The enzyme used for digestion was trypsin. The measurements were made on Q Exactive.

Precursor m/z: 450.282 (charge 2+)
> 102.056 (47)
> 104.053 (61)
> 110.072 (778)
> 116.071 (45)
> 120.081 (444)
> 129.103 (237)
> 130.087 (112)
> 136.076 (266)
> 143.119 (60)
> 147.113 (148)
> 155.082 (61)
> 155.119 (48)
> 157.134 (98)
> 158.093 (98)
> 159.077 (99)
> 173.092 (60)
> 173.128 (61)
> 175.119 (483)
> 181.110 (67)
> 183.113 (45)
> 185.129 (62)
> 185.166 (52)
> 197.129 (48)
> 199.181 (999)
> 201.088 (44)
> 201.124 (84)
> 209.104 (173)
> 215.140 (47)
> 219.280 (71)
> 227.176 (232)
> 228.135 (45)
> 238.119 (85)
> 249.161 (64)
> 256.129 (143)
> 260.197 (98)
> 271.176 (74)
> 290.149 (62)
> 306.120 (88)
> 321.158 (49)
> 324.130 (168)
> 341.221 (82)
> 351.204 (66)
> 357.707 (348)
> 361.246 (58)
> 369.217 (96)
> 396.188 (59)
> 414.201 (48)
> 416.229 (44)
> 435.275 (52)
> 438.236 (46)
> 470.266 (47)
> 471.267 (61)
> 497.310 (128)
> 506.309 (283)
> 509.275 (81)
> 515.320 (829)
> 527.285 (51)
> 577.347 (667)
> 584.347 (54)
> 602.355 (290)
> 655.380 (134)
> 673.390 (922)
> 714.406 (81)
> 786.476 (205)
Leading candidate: IIASPGTIK (prob. 99%)
Annotated peaks:
m/z 129.103: y1-H2O
m/z 130.087: y1-NH3
m/z 147.113: y1
m/z 155.082: internal PG
m/z 157.134: internal IA-CO
m/z 159.077: internal AS
m/z 185.129: internal IA
m/z 197.129: internal TI-H2O
m/z 199.181: a2
m/z 201.124: y4-NH3++
m/z 215.140: internal TI
m/z 227.176: b2
m/z 238.119: internal ASP-H2O
m/z 249.161: y5-H2O++
m/z 256.129: internal ASP
m/z 260.197: y2
m/z 361.246: y3
m/z 369.217: internal IASP
m/z 497.310: y5-H2O
m/z 515.320: y5
m/z 584.347: y6-H2O
m/z 602.355: y6
m/z 655.380: y7-H2O
m/z 673.390: y7
m/z 786.476: y8